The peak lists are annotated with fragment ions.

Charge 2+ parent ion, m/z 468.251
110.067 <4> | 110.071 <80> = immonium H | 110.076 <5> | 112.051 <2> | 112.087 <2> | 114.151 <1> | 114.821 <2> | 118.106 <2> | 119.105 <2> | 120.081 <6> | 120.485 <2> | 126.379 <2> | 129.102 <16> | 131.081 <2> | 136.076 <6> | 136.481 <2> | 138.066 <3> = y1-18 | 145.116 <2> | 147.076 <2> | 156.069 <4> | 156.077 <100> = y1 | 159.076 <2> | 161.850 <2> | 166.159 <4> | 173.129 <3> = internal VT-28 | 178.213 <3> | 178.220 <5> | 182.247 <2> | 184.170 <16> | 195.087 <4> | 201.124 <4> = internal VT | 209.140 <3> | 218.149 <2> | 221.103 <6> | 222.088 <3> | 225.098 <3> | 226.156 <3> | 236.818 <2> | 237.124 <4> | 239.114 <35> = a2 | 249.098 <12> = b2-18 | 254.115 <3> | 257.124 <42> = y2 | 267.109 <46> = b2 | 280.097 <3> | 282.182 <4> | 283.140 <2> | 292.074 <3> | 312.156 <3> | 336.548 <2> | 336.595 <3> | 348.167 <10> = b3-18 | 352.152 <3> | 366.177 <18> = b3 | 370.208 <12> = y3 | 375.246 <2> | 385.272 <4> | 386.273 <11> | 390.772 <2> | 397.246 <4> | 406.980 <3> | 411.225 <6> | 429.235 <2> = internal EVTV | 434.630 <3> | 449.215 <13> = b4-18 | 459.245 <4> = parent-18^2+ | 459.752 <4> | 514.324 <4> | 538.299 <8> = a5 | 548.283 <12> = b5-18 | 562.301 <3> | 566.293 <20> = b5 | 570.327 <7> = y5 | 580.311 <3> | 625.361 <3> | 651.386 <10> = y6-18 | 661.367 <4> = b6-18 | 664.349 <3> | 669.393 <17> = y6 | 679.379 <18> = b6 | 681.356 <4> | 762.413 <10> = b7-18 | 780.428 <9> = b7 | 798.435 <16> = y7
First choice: HEVTVLTH
ID confidence: 0.99
Mods: none | Calculated monoisotopic mass: 934.4872 Da | Matched intensity: 71% | Protein: UDP-glucuronosyltransferase 2A3 (UGT2A3, Q6UWM9) | Taxon: Homo sapiens | Order not shown by the fragments: T4-V5

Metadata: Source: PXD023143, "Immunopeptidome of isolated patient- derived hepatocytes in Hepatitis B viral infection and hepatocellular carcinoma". Taxonomy: Homo sapiens. The sample: extract: HLA-I bound peptides (immunoprecipitation). Protease: none. Mass spectrometer Orbitrap Fusion Lumos, fragmentation HCD.